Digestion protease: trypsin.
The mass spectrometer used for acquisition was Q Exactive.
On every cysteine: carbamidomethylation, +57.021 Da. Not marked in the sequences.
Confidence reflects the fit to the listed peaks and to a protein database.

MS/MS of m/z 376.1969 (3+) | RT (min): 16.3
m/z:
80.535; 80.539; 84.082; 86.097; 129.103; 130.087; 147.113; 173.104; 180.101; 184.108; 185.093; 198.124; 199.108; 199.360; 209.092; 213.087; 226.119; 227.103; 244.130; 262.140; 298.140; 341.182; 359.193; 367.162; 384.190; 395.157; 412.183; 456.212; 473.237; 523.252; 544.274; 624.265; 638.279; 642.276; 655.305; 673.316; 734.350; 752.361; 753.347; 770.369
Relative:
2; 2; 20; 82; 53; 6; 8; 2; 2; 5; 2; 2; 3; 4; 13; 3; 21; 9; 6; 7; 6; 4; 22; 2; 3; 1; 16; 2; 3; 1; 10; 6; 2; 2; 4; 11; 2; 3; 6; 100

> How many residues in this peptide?
It has 10 residues.

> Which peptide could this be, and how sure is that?
IDKPEANPDK
Confidence: near certain

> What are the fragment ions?
147.11: y1, 262.14: y2, 359.19: y3, 180.10: y3²⁺, 473.24: y4, 544.27: y5, 673.32: y6, 770.37: y7, 129.10: y1-H2O, 130.09: y1-NH3, 244.13: y2-H2O, 341.18: y3-H2O, 456.21: y4-NH3, 655.31: y6-H2O, 752.36: y7-H2O, 753.35: y7-NH3, 185.09: int PD-CO, 199.11: int PE-CO, 209.09: int PE-H2O, 213.09: int PD, 227.10: int PE, 298.14: int PEA, 412.18: int PEAN, 624.27: int PEANPD, 84.08: immonium K-NH3, 86.10: immonium L/I

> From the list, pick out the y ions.
y1, y2, y3, y4, y5, y6 and y7.

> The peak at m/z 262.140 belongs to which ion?
The peak at m/z 262.140 is y2: the last 2 residues (DK), charge 1+.

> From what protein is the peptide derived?
Translation initiation factor IF-2 (infB, A0AAE6IRQ9, Treponema phagedenis), residues 491 to 500 (other genes whose proteins hold it: 1).